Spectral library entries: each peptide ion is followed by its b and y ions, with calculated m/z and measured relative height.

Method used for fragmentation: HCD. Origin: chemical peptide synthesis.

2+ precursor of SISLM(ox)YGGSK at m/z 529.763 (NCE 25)
m/z: 147.113; Int: 1 y1
m/z: 201.123; Int: 41 b2
m/z: 234.145; Int: 1 y2
m/z: 288.155; Int: 7 b3
m/z: 291.166; Int: 1 y3
m/z: 329.647; Int: 1 y6 2+
m/z: 348.188; Int: 3 y4
m/z: 386.189; Int: 2 y7 2+
m/z: 401.239; Int: 1 b4
m/z: 429.705; Int: 19 y8 2+
m/z: 486.247; Int: 3 y9 2+
m/z: 511.251; Int: 9 y5
m/z: 548.275; Int: 1 b5
m/z: 658.286; Int: 17 y6
m/z: 711.338; Int: 1 b6
m/z: 768.360; Int: 1 b7
m/z: 771.371; Int: 10 y7
m/z: 825.381; Int: 1 b8
m/z: 858.403; Int: 100 y8
m/z: 912.413; Int: 1 b9
m/z: 971.487; Int: 1 y9

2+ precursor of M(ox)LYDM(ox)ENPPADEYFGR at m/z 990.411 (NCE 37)
m/z: 175.119; Int: 15 y1
m/z: 232.140; Int: 11 y2
m/z: 261.127; Int: 19 b2
m/z: 379.209; Int: 6 y3
m/z: 424.190; Int: 15 b3
m/z: 526.246; Int: 13 y9 2+
m/z: 539.217; Int: 8 b4
m/z: 542.272; Int: 13 y4
m/z: 671.315; Int: 43 y5
m/z: 786.342; Int: 12 y6
m/z: 857.379; Int: 10 y7
m/z: 954.432; Int: 28 y8
m/z: 1051.484; Int: 100 y9
m/z: 1165.527; Int: 15 y10
m/z: 1294.570; Int: 11 y11
m/z: 1441.605; Int: 5 y12

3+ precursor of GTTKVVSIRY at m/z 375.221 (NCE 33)
m/z: 159.076; Int: 6 b2
m/z: 182.081; Int: 23 y1
m/z: 338.182; Int: 15 y2
m/z: 388.219; Int: 4 b4
m/z: 432.769; Int: 3 y7 2+
m/z: 451.266; Int: 28 y3
m/z: 487.287; Int: 23 b5
m/z: 538.298; Int: 100 y4
m/z: 637.367; Int: 36 y5
m/z: 736.435; Int: 40 y6

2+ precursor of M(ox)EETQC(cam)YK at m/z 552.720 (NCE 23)
m/z: 147.113; Int: 25 y1
m/z: 277.085; Int: 68 b2
m/z: 310.176; Int: 7 y2
m/z: 406.128; Int: 38 b3
m/z: 470.207; Int: 33 y3
m/z: 598.265; Int: 23 y4
m/z: 635.234; Int: 7 b5
m/z: 699.313; Int: 79 y5
m/z: 828.356; Int: 100 y6
m/z: 957.398; Int: 16 y7

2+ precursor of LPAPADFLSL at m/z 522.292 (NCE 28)
m/z: 132.102; Int: 66 y1
m/z: 211.144; Int: 8 b2
m/z: 219.134; Int: 100 y2
m/z: 565.298; Int: 18 b6
m/z: 712.366; Int: 74 b7
m/z: 825.451; Int: 52 b8
m/z: 912.483; Int: 18 b9

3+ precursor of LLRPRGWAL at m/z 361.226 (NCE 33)
m/z: 132.102; Int: 100 y1
m/z: 203.139; Int: 10 y2
m/z: 227.175; Int: 11 b2
m/z: 318.719; Int: 46 b5 2+
m/z: 347.230; Int: 85 b6 2+
m/z: 383.277; Int: 19 b3
m/z: 428.251; Int: 25 y7 2+
m/z: 440.269; Int: 99 b7 2+
m/z: 475.788; Int: 37 b8 2+
m/z: 484.793; Int: 36 y8 2+
m/z: 693.452; Int: 13 b6
m/z: 699.394; Int: 11 y6
m/z: 879.531; Int: 32 b7

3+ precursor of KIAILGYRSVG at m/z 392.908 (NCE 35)
m/z: 175.108; Int: 1 y2
m/z: 242.186; Int: 5 b2
m/z: 262.140; Int: 2 y3
m/z: 291.156; Int: 1 y5 2+
m/z: 313.223; Int: 15 b3
m/z: 319.666; Int: 1 y6 2+
m/z: 376.208; Int: 1 y7 2+
m/z: 418.241; Int: 12 y4
m/z: 426.307; Int: 60 b4
m/z: 458.292; Int: 4 b8 2+
m/z: 501.808; Int: 2 b9 2+
m/z: 539.392; Int: 2 b5
m/z: 581.304; Int: 19 y5
m/z: 638.326; Int: 100 y6
m/z: 751.410; Int: 7 y7

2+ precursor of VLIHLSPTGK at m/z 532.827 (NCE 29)
m/z: 147.113; Int: 25 y1
m/z: 204.134; Int: 17 y2
m/z: 213.160; Int: 59 b2
m/z: 305.182; Int: 4 y3
m/z: 326.244; Int: 6 b3
m/z: 332.213; Int: 1 b6 2+
m/z: 370.208; Int: 93 y7 2+
m/z: 402.235; Int: 28 y4
m/z: 426.751; Int: 100 y8 2+
m/z: 463.303; Int: 20 b4
m/z: 483.293; Int: 31 y9 2+
m/z: 489.267; Int: 38 y5
m/z: 576.387; Int: 13 b5
m/z: 602.351; Int: 36 y6
m/z: 663.419; Int: 15 b6
m/z: 739.410; Int: 71 y7
m/z: 852.494; Int: 41 y8
m/z: 918.541; Int: 7 b9
m/z: 965.578; Int: 2 y9

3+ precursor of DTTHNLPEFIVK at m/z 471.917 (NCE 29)
m/z: 147.113; Int: 27 y1
m/z: 217.082; Int: 12 b2
m/z: 246.181; Int: 26 y2
m/z: 253.670; Int: 4 y4 2+
m/z: 285.119; Int: 6 b5 2+
m/z: 341.661; Int: 6 b6 2+
m/z: 359.265; Int: 13 y3
m/z: 366.718; Int: 63 y6 2+
m/z: 454.709; Int: 1 b8 2+
m/z: 455.188; Int: 14 b4
m/z: 506.334; Int: 40 y4
m/z: 548.811; Int: 10 y9 2+
m/z: 569.231; Int: 77 b5
m/z: 599.335; Int: 19 y10 2+
m/z: 635.376; Int: 34 y5
m/z: 649.859; Int: 3 y11 2+
m/z: 682.315; Int: 43 b6
m/z: 732.429; Int: 100 y6
m/z: 845.513; Int: 3 y7
m/z: 908.411; Int: 6 b8
m/z: 959.556; Int: 11 y8
m/z: 1055.479; Int: 3 b9

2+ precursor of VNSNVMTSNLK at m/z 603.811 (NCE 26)
m/z: 147.113; Int: 5 y1
m/z: 214.119; Int: 54 b2
m/z: 260.197; Int: 3 y2
m/z: 301.151; Int: 17 b3
m/z: 374.240; Int: 5 y3
m/z: 396.718; Int: 1 y7 2+
m/z: 415.194; Int: 18 b4
m/z: 453.739; Int: 1 y8 2+
m/z: 461.272; Int: 14 y4
m/z: 514.262; Int: 16 b5
m/z: 554.277; Int: 8 y10 2+
m/z: 562.320; Int: 46 y5
m/z: 645.302; Int: 2 b6
m/z: 693.360; Int: 100 y6
m/z: 746.350; Int: 1 b7
m/z: 792.428; Int: 31 y7
m/z: 906.471; Int: 24 y8
m/z: 993.503; Int: 77 y9
m/z: 1060.509; Int: 1 b10
m/z: 1107.546; Int: 16 y10

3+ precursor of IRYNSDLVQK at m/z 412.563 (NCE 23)
m/z: 147.113; Int: 34 y1
m/z: 244.166; Int: 13 y4 2+
m/z: 270.192; Int: 18 b2
m/z: 274.153; Int: 14 b4 2+
m/z: 275.171; Int: 35 y2
m/z: 301.679; Int: 3 y5 2+
m/z: 317.669; Int: 14 b5 2+
m/z: 345.195; Int: 8 y6 2+
m/z: 374.240; Int: 100 y3
m/z: 375.182; Int: 38 b6 2+
m/z: 431.725; Int: 4 b7 2+
m/z: 433.256; Int: 9 b3
m/z: 487.324; Int: 83 y4
m/z: 547.299; Int: 55 b4
m/z: 561.799; Int: 24 y9 2+
m/z: 602.351; Int: 45 y5
m/z: 634.331; Int: 21 b5
m/z: 689.383; Int: 16 y6
m/z: 749.358; Int: 85 b6
m/z: 862.442; Int: 19 b7
m/z: 961.510; Int: 5 b8

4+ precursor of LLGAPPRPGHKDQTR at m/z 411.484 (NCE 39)
m/z: 175.119; Int: 73 y1
m/z: 227.175; Int: 6 b2
m/z: 276.167; Int: 6 y2
m/z: 324.177; Int: 7 y5 2+
m/z: 392.707; Int: 4 y6 2+
m/z: 404.225; Int: 54 y3
m/z: 430.234; Int: 23 y11 3+
m/z: 469.744; Int: 14 y8 2+
m/z: 519.252; Int: 27 y4
m/z: 547.794; Int: 9 y9 2+
m/z: 596.321; Int: 100 y10 2+
m/z: 644.847; Int: 69 y11 2+
m/z: 647.347; Int: 20 y5
m/z: 680.366; Int: 5 y12 2+
m/z: 708.876; Int: 24 y13 2+
m/z: 784.406; Int: 4 y6
m/z: 841.427; Int: 5 y7
m/z: 938.480; Int: 35 y8